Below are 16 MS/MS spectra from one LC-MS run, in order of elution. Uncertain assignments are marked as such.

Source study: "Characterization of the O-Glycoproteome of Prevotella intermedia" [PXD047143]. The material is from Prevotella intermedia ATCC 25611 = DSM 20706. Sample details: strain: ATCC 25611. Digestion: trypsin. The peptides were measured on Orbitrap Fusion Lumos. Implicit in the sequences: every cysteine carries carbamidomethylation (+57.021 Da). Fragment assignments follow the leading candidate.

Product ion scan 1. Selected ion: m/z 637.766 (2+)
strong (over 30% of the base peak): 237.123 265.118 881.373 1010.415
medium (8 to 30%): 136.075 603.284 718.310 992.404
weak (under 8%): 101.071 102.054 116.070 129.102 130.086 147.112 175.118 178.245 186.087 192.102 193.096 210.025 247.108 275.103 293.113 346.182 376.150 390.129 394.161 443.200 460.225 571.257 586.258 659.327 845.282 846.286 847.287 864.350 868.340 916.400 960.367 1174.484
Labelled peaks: 175.118 -> y1; 346.182 -> y3; 460.225 -> y4; 603.284 -> y5; 718.310 -> y6; 881.373 -> y7; 1010.415 -> y8; 265.118 -> b2; 394.161 -> b3; 443.200 -> y4-NH3; 586.258 -> y5-NH3; 864.350 -> y7-NH3; 992.404 -> y8-H2O; 247.108 -> b2-H2O; 376.150 -> b3-H2O; 237.123 -> a2; 275.103 -> internal-YE-H2O; 293.113 -> internal-YE; 102.054 -> Imm-E; 136.075 -> Imm-Y
Proposed peptides:
- TYEYDE(+14.02)NGNR: 90%
Elemental formula: C53H75N15O22
Calculated mass: 1273.5211 Da
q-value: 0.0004

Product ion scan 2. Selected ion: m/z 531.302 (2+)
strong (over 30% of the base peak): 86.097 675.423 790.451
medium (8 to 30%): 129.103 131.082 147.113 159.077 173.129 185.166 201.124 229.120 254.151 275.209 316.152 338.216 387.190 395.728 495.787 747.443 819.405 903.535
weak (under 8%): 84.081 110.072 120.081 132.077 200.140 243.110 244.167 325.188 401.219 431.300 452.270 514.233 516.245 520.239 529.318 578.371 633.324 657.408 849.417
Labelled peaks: 147.113 -> y1; 275.209 -> y2; 431.300 -> y4; 578.371 -> y5; 675.423 -> y6; 338.216 -> y6 2+; 790.451 -> y7; 395.728 -> y7 2+; 903.535 -> y8; 452.270 -> y8 2+; 495.787 -> y9 2+; 159.077 -> b2; 387.190 -> b4; 129.103 -> y1-H2O; 254.151 -> b3-H2O; 131.082 -> a2; 244.167 -> a3; 173.129 -> internal-SI-CO; 201.124 -> internal-SI; 229.120 -> internal-ID; 316.152 -> internal-SID; 401.219 -> internal-PFGV; 529.318 -> internal-PFGVK; 84.081 -> Imm-K-NH3; 86.097 -> Imm-L/I; 120.081 -> Imm-F
Proposed peptides:
- ASIDPFGVKK: 99%
Elemental formula: C49H80N12O14
Calculated mass: 1060.5917 Da
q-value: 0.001

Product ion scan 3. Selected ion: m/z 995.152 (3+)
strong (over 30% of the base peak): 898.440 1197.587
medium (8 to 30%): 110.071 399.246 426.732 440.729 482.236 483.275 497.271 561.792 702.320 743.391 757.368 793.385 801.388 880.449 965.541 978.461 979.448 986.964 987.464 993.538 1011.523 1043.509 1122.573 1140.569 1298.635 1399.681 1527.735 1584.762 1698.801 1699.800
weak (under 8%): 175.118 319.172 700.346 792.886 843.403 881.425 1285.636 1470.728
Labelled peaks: 175.118 -> y1; 319.172 -> y3; 482.236 -> y4; 702.320 -> y6; 801.388 -> y7; 898.440 -> y8; 1011.523 -> y9; 1140.569 -> y10; 1197.587 -> y11; 1298.635 -> y12; 1470.728 -> y14; 1527.735 -> y15; 1698.801 -> y17; 399.246 -> b3; 743.391 -> b6; 880.449 -> b7; 440.729 -> b7 2+; 993.538 -> b8; 497.271 -> b8 2+; 1122.573 -> b9; 561.792 -> b9 2+; 1285.636 -> b10; 1399.681 -> b11; 700.346 -> b11 2+; 757.368 -> b13 2+; 1584.762 -> b14; 792.886 -> b14 2+; 843.403 -> b15 2+; 986.964 -> b18 2+; 1043.509 -> b19 2+; 978.461 -> b18-NH3 2+; 965.541 -> a8; 110.071 -> Imm-H; 793.385 -> b14 2+ isotope; 987.464 -> b18 2+ isotope; 1699.800 -> y17 isotope
Proposed peptides:
- NKRW(+15.99)AAHIEYNGGATTGELPVGYYGSR: 65%

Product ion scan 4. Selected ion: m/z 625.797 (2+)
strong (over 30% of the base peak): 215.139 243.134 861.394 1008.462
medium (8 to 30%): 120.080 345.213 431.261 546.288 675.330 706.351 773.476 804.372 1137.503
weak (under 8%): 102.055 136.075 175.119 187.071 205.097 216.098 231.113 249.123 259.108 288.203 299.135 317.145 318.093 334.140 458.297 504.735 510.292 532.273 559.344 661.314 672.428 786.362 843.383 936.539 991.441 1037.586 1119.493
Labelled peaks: 175.119 -> y1; 288.203 -> y2; 431.261 -> y3; 546.288 -> y4; 675.330 -> y5; 804.372 -> y6; 861.394 -> y7; 1008.462 -> y8; 504.735 -> y8 2+; 1137.503 -> y9; 243.134 -> b2; 786.362 -> y6-H2O; 843.383 -> y7-H2O; 991.441 -> y8-NH3; 1119.493 -> y9-H2O; 215.139 -> a2; 187.071 -> internal-GE; 205.097 -> internal-FG; 334.140 -> internal-EFG; 102.055 -> Imm-E; 120.080 -> Imm-F
Proposed peptides:
- IEFGEEDE(+14.02)LR: 90%
Elemental formula: C54H83N13O21
Calculated mass: 1249.5826 Da
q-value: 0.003

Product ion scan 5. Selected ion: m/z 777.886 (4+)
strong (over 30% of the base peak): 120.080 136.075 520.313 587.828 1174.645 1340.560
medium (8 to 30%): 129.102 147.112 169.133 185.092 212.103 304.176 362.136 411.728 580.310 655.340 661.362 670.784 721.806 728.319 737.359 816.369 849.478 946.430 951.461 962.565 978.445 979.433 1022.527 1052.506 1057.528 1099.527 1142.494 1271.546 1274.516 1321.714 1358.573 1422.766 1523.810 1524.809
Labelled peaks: 147.112 -> y1; 520.313 -> y4; 849.478 -> y7; 962.565 -> y8; 1174.645 -> y10; 587.828 -> y10 2+; 1321.714 -> y11; 661.362 -> y11 2+; 1422.766 -> y12; 1523.810 -> y13; 737.359 -> b6; 1022.527 -> b9; 129.102 -> y1-H2O; 655.340 -> internal-PDLSNK; 120.080 -> Imm-F; 136.075 -> Imm-Y; 1524.809 -> y13 isotope
Proposed peptides:
- NHKLEN(+0.98)ITAGNNDYTTFPDLSNKPYLK: 50%
- N(+0.98)HKLENITAGNNDYTTFPDLSNKPYLK: 35%

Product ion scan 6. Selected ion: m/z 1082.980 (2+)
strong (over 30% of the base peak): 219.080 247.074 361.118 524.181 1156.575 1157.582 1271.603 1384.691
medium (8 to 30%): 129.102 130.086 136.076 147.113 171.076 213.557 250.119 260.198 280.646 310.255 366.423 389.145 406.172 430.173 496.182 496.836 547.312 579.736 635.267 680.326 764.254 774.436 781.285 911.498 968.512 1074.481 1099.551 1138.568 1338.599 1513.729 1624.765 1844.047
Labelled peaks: 147.113 -> y1; 260.198 -> y2; 547.312 -> y5; 774.436 -> y7; 911.498 -> y8; 968.512 -> y9; 1099.551 -> y10; 1156.575 -> y11; 1271.603 -> y12; 1384.691 -> y13; 1513.729 -> y14; 247.074 -> b2; 361.118 -> b3; 524.181 -> b4; 781.285 -> b6; 129.102 -> y1-H2O; 130.086 -> y1-NH3; 1138.568 -> y11-H2O; 1624.765 -> y15-NH3; 764.254 -> b6-NH3; 219.080 -> a2; 496.182 -> a4; 1074.481 -> prec-NH3 2+; 406.172 -> internal-NYQ; 136.076 -> Imm-Y; 1157.582 -> y11 isotope
Proposed peptides:
- DMNYQEIN(+0.98)GMGHNLGETLK: 99%
Elemental formula: C90H141N25O33S2
Calculated mass: 2163.9565 Da
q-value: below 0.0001

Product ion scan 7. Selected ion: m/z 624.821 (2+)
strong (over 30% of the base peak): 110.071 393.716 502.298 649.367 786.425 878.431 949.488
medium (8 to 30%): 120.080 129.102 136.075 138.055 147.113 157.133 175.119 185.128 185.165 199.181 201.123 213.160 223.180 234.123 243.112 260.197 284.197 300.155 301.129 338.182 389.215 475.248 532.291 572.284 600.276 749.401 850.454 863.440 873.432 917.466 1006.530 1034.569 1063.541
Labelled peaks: 175.119 -> y1; 389.215 -> y3; 502.298 -> y4; 649.367 -> y5; 786.425 -> y6; 393.716 -> y6 2+; 949.488 -> y7; 475.248 -> y7 2+; 300.155 -> b3; 600.276 -> b5; 572.284 -> a5; 301.129 -> internal-YH; 110.071 -> Imm-H; 120.080 -> Imm-F; 136.075 -> Imm-Y
Proposed peptides:
- ADIYHFIE(+14.02)AR: 85%
Elemental formula: C58H85N15O16
Calculated mass: 1247.6299 Da
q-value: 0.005

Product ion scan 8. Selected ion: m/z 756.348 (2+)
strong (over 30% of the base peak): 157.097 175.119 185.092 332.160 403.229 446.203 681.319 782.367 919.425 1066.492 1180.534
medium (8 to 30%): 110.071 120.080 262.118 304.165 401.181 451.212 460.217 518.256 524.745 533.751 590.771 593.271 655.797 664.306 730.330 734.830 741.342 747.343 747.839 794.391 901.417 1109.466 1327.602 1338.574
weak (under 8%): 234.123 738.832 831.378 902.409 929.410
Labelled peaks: 175.119 -> y1; 403.229 -> y3; 518.256 -> y4; 681.319 -> y5; 782.367 -> y6; 919.425 -> y7; 460.217 -> y7 2+; 1066.492 -> y8; 533.751 -> y8 2+; 1180.534 -> y9; 590.771 -> y9 2+; 1327.602 -> y10; 664.306 -> y10 2+; 185.092 -> b2; 332.160 -> b3; 446.203 -> b4; 593.271 -> b5; 730.330 -> b6; 831.378 -> b7; 1109.466 -> b9; 901.417 -> y7-H2O; 451.212 -> y7-H2O 2+; 524.745 -> y8-H2O 2+; 655.797 -> y10-NH3 2+; 157.097 -> a2; 304.165 -> a3; 747.343 -> prec-H2O 2+; 747.839 -> prec-NH3 2+; 234.123 -> internal-FN-CO; 262.118 -> internal-FN; 110.071 -> Imm-H; 120.080 -> Imm-F
Proposed peptides:
- (+26.02)-SAFNFHTYDIDR: 90%
Calculated mass: 1510.6841 Da
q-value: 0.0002

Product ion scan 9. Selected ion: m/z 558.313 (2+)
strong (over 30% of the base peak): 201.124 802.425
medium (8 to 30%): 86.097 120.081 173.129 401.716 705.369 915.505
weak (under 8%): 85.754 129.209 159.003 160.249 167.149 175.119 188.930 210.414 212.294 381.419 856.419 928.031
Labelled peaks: 175.119 -> y1; 705.369 -> y5; 802.425 -> y6; 401.716 -> y6 2+; 915.505 -> y7; 201.124 -> b2; 173.129 -> a2; 86.097 -> Imm-L/I
Proposed peptides:
- SLLPNW(+15.99)TIR: 70%

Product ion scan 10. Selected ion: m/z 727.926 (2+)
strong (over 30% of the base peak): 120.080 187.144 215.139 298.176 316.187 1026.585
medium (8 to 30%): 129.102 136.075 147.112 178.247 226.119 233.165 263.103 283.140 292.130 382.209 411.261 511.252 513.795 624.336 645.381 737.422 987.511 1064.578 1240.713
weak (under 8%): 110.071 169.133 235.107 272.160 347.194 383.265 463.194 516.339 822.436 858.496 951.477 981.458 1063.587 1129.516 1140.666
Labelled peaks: 147.112 -> y1; 516.339 -> y4; 645.381 -> y5; 858.496 -> y7; 1026.585 -> y9; 513.795 -> y9 2+; 1240.713 -> y11; 215.139 -> b2; 316.187 -> b3; 129.102 -> y1-H2O; 272.160 -> y2-H2O; 298.176 -> b3-H2O; 411.261 -> b4-H2O; 187.144 -> a2; 283.140 -> internal-PAN; 382.209 -> internal-PANV; 511.252 -> internal-PANVE; 624.336 -> internal-PANVEL
Proposed peptides:
- TITIPANVELIE(+14.02)K: 90%
Elemental formula: C66H115N15O21
Calculated mass: 1453.8392 Da
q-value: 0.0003

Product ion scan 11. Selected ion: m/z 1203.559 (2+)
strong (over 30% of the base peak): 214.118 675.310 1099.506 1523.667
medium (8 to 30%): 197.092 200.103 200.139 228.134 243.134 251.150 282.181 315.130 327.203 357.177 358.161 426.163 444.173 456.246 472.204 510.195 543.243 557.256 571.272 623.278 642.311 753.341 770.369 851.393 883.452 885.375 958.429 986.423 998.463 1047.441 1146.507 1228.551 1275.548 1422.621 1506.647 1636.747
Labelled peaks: 675.310 -> y5; 1047.441 -> y8; 1146.507 -> y9; 1275.548 -> y10; 1422.621 -> y11; 1523.667 -> y12; 1636.747 -> y13; 214.118 -> b2; 327.203 -> b3; 456.246 -> b4; 571.272 -> b5; 642.311 -> b6; 770.369 -> b7; 883.452 -> b8; 1506.647 -> y12-NH3; 197.092 -> b2-NH3; 753.341 -> b7-NH3; 200.103 -> internal-AQ; 200.139 -> internal-NI-CO; 228.134 -> internal-NI; 243.134 -> internal-IE; 251.150 -> internal-HI; 315.130 -> internal-DAQ; 357.177 -> internal-NIE; 358.161 -> internal-IED; 444.173 -> internal-EDAQ; 472.204 -> internal-NIED; 510.195 -> internal-DEQH
Proposed peptides:
- VNIEDAQITFEVDEQHIENY: 99%
Elemental formula: C105H156N26O39
Calculated mass: 2405.1023 Da
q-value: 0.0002

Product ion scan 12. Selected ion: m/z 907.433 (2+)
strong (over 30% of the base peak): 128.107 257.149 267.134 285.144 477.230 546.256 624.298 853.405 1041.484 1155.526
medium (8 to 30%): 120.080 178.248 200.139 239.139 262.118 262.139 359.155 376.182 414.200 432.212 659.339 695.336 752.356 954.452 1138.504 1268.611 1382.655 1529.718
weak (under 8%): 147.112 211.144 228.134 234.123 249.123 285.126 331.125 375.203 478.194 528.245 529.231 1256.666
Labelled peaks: 147.112 -> y1; 262.139 -> y2; 376.182 -> y3; 477.230 -> y4; 624.298 -> y5; 695.336 -> y6; 752.356 -> y7; 853.405 -> y8; 954.452 -> y9; 1041.484 -> y10; 1155.526 -> y11; 1268.611 -> y12; 1382.655 -> y13; 1529.718 -> y14; 285.144 -> b2; 432.212 -> b3; 546.256 -> b4; 659.339 -> b5; 359.155 -> y3-NH3; 1138.504 -> y11-NH3; 267.134 -> b2-H2O; 414.200 -> b3-H2O; 528.245 -> b4-H2O; 529.231 -> b4-NH3; 128.107 -> a1; 257.149 -> a2; 200.139 -> internal-NI-CO; 228.134 -> internal-NI; 234.123 -> internal-FN-CO; 249.123 -> internal-FT; 262.118 -> internal-FN; 331.125 -> internal-TND; 375.203 -> internal-FNI; 478.194 -> internal-FTND; 120.080 -> Imm-F
Proposed peptides:
- (+42.01)-LEFNINSTTGAFTNDK: 65%

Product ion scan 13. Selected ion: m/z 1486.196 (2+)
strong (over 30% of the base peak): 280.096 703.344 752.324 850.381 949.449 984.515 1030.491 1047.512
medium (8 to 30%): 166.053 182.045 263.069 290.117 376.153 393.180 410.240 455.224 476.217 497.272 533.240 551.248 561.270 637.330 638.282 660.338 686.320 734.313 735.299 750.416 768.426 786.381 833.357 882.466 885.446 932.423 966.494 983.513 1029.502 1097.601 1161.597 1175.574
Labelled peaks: 166.053 -> y1; 280.096 -> y2; 393.180 -> y3; 551.248 -> y5; 638.282 -> y6; 752.324 -> y7; 1047.512 -> y10; 1175.574 -> y11; 850.381 -> b8; 949.449 -> b9; 1161.597 -> b11; 263.069 -> y2-NH3; 376.153 -> y3-NH3; 476.217 -> y4-H2O; 533.240 -> y5-H2O; 734.313 -> y7-H2O; 735.299 -> y7-NH3; 983.513 -> y10-CH4SO; 1029.502 -> y10-H2O; 833.357 -> b8-NH3; 932.423 -> b9-NH3; 410.240 -> internal-PVVN; 497.272 -> internal-PVVNS
Proposed peptides:
- AAM(+31.99)VSNLMVVLCSESATQPVVNSGTLNM(+15.99): 20%
- AAMVSNLM(+31.99)VVLCSESATQPVVNSGTLNM(+15.99): 15%

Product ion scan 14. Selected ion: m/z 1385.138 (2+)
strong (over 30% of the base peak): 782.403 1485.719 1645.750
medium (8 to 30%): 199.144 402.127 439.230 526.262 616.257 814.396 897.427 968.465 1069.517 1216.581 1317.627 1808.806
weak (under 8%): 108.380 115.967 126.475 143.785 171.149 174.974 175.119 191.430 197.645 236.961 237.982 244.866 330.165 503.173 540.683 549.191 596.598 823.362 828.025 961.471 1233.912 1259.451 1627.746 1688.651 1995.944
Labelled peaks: 175.119 -> y1; 439.230 -> y3; 526.262 -> y4; 782.403 -> y6; 897.427 -> y7; 968.465 -> y8; 1069.517 -> y9; 1216.581 -> y10; 1317.627 -> y11; 1485.719 -> y13; 1645.750 -> y14; 1808.806 -> y15; 199.144 -> b2; 814.396 -> b8; 1627.746 -> y14-H2O; 171.149 -> a2; 330.165 -> internal-LTD; 402.127 -> internal-DGND
Proposed peptides:
- VVLTDGNDFYCPATFTADE(+14.02)ISYTR: 85%
Elemental formula: C123H181N29O42S
Calculated mass: 2768.2640 Da
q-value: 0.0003

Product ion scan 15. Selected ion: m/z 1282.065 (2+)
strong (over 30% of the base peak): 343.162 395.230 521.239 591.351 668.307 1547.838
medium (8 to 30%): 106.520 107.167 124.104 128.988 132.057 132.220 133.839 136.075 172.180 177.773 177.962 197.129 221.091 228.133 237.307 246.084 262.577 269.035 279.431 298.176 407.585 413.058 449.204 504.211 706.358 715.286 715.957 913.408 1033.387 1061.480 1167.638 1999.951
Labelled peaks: 521.239 -> y4; 668.307 -> y5; 913.408 -> y8; 221.091 -> b2; 449.204 -> b4; 504.211 -> y4-NH3; 343.162 -> internal-LDN; 136.075 -> Imm-Y
Proposed peptides:
- GYLDLDNYDYGTLFGTSFP(+15.99)M(+15.99)NK: 25%

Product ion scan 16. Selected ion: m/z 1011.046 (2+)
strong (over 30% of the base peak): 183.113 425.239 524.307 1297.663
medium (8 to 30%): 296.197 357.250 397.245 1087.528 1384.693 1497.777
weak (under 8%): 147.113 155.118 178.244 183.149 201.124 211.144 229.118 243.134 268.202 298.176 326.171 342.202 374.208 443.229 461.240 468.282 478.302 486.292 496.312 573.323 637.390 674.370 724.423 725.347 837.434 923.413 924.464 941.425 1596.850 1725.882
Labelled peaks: 147.113 -> y1; 357.250 -> y3; 486.292 -> y4; 573.323 -> y5; 674.370 -> y6; 837.434 -> y7; 924.464 -> y8; 1087.528 -> y9; 1297.663 -> y11; 1384.693 -> y12; 1497.777 -> y13; 1596.850 -> y14; 1725.882 -> y15; 183.113 -> b2; 296.197 -> b3; 425.239 -> b4; 524.307 -> b5; 637.390 -> b6; 724.423 -> b7; 468.282 -> y4-H2O; 155.118 -> a2; 268.202 -> a3; 397.245 -> a4; 496.312 -> a5; 183.149 -> internal-PI-CO; 201.124 -> internal-LS; 211.144 -> internal-PI; 229.118 -> internal-EV; 243.134 -> internal-IE; 298.176 -> internal-LSP; 342.202 -> internal-IEV; 374.208 -> internal-PIY; 461.240 -> internal-SPIY; 725.347 -> internal-PIYSYT
Proposed peptides:
- (+26.02)-VGIEVLSPIYSYTSEPIK: 90%
Calculated mass: 2020.0769 Da
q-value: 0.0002